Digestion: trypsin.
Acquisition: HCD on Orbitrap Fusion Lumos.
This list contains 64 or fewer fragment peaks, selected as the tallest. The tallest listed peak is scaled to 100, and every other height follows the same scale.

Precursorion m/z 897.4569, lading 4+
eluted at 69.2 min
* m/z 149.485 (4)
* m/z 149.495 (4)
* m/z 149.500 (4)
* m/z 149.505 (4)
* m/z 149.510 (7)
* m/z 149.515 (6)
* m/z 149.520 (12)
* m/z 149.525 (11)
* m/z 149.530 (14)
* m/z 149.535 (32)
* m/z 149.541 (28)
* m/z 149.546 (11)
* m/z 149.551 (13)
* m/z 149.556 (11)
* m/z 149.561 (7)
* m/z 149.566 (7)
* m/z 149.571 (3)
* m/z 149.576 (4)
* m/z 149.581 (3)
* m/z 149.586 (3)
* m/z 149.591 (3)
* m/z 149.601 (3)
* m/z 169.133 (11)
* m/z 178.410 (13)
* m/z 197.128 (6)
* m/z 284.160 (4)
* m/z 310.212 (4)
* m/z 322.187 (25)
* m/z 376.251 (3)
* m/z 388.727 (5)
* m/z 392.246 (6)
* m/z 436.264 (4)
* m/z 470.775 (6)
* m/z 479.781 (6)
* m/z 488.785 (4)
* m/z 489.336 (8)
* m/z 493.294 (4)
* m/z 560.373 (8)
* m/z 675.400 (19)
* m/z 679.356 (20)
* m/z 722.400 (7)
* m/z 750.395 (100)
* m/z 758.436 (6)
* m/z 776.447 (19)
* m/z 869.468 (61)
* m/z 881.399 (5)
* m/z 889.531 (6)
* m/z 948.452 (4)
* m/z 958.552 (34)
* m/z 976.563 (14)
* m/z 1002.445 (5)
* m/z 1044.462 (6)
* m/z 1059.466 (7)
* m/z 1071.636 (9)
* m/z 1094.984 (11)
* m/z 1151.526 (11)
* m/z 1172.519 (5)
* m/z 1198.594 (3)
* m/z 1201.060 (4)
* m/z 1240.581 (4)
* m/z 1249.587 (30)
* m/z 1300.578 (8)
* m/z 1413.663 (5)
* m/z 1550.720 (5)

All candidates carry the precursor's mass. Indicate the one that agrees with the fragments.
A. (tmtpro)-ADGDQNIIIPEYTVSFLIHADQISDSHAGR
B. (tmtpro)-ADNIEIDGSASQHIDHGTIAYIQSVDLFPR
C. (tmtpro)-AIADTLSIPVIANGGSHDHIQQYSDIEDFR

Candidate C. The number of matched b and y ions is 1 for A, 1 for B and 20 for C.

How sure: 0.99
Marked peaks:
mz,ion
310.21,internal IPV
322.19,y2
376.25,b1
489.34,b2
560.37,b3
675.40,b4
758.44,b5-H2O
776.45,b5
881.40,y7
889.53,b6
958.55,b7-H2O
976.56,b7
1002.45,y17++
1044.46,y8
1059.47,y18++
1071.64,b8-H2O
1094.98,y19++
1151.53,y20++
1172.52,y9
1201.06,y21++
1240.58,y22-H2O++
1249.59,y22++
1300.58,y10
1413.66,y11
1550.72,y12